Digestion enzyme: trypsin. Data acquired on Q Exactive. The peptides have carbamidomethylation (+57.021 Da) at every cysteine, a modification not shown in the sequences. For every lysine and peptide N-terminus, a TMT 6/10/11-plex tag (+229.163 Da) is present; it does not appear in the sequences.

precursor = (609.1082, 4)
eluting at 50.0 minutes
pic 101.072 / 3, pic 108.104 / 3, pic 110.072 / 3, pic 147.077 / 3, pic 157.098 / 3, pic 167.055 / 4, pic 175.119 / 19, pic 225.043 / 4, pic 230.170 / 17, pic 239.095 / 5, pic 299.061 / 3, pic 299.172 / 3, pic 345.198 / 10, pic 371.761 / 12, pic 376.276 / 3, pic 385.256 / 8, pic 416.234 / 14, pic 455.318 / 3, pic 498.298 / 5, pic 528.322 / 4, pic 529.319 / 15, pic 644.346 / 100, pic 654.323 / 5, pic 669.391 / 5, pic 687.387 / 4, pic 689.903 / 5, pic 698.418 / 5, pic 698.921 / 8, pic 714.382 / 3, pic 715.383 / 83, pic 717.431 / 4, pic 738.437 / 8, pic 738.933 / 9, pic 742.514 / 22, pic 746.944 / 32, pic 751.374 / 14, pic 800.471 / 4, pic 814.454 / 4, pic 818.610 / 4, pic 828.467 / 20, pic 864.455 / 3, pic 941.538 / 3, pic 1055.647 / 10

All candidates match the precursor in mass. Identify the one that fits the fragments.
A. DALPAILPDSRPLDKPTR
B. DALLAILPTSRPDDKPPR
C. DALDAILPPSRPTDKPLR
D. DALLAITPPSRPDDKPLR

C, peptide DALDAILPPSRPTDKPLR. Ion matches (b and y): 8 for A, 4 for B, 16 for C and 7 for D.

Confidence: 0.99
Annotation:
y1 175.119
y3 385.256
y4 742.514
y4^2 371.761
y7 1055.647
y7^2 528.322
y10^2 698.418
y11^2 746.944
y11^3 498.298
b1 345.198
b2 416.234
b3 529.319
b4 644.346
b5 715.383
b6 828.467
b11^2 689.903
a5 687.387
a6 800.471
KP internal 455.318
PSRPTD internal 654.323
tag ion 230.170
y10^2+i 698.921